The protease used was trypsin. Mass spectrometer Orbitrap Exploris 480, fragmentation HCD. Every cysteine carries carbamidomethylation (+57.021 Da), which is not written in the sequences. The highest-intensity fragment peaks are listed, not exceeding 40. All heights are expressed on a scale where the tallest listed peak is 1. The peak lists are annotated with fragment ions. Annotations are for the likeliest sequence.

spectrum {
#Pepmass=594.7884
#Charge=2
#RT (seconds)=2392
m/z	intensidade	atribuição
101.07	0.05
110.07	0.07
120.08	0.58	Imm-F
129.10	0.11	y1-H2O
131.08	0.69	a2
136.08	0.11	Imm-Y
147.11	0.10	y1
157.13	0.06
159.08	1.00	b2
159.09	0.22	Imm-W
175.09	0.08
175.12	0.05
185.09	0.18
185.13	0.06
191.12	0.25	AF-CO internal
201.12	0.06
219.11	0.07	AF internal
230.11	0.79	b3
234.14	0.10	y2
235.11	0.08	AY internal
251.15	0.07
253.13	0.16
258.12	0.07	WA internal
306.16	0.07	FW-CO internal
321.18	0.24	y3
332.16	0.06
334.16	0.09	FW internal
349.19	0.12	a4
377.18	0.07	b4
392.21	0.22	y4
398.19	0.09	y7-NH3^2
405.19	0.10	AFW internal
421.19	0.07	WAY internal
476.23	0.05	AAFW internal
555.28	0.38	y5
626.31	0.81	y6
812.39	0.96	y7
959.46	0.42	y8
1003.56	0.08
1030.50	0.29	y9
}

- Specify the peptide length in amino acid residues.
  Its length is 11 residues.

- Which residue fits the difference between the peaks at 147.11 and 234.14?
  The two peaks differ by 87.03; this matches serine (S), residue mass 87.03.

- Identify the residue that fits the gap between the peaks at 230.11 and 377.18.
  The gap amounts to 147.07; the matching residue is phenylalanine (F) at residue mass 147.07.

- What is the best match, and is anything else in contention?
  1. SAAFWAYASSK [0.99]

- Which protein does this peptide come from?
  Succinate--CoA ligase [ADP-forming] subunit alpha (sucD, A0A2A2UDH6, Streptomyces albidoflavus), residues 109 to 119.

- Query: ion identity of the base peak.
  The ion b2 gives the peak at m/z 159.08; it corresponds to the first 2 residues (SA), charge 1+.